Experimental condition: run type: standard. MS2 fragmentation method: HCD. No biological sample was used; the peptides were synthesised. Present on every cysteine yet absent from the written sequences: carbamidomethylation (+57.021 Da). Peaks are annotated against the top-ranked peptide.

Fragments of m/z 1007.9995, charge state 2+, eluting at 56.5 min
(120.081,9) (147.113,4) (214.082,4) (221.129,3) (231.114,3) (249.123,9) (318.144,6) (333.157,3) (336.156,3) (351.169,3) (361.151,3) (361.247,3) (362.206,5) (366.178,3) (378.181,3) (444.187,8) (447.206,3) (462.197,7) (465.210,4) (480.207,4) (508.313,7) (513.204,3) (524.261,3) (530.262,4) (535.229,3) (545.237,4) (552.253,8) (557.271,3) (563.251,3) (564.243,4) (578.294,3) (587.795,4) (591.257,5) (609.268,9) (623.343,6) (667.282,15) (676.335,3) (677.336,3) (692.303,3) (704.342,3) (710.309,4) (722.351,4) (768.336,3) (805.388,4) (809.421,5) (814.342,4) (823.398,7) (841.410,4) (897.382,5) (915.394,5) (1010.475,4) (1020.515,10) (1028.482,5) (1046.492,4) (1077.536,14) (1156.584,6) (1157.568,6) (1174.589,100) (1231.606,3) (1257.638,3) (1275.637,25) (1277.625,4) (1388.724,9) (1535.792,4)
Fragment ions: [(120.081, "Imm-F"), (147.113, "y1"), (214.082, "b3-H2O"), (221.129, "int(FT-CO)"), (231.114, "int(FT-H2O)"), (249.123, "int(FT)"), (318.144, "int(SFT-H2O)"), (336.156, "int(SFT)"), (361.151, "b4-H2O"), (361.247, "y3"), (362.206, "int(TFL)"), (366.178, "int(PGPN)"), (462.197, "b5-H2O"), (480.207, "b5"), (508.313, "y4"), (530.262, "y9-H2O++"), (552.253, "int(PGPNW)"), (587.795, "y10++"), (609.268, "b6-H2O"), (623.343, "y5"), (667.282, "int(PGPNWD)"), (722.351, "b7-H2O"), (809.421, "y6"), (823.398, "b8-H2O"), (841.410, "b8"), (1020.515, "y8"), (1077.536, "y9"), (1156.584, "y10-H2O"), (1157.568, "y10-NH3"), (1174.589, "y10"), (1257.638, "y11-H2O"), (1275.637, "y11"), (1388.724, "y12"), (1535.792, "y13")]
Rank 1: GSSFTFLTPGPNWDFTLK, 0.99
Monoisotopic mass: 2013.9836 Da | Precursor error: +0.4 ppm | Share of listed intensity explained: 74% | Observed mass: 2013.984 Da | Order taken from the database: G1-T5, P11-N12, T16-L17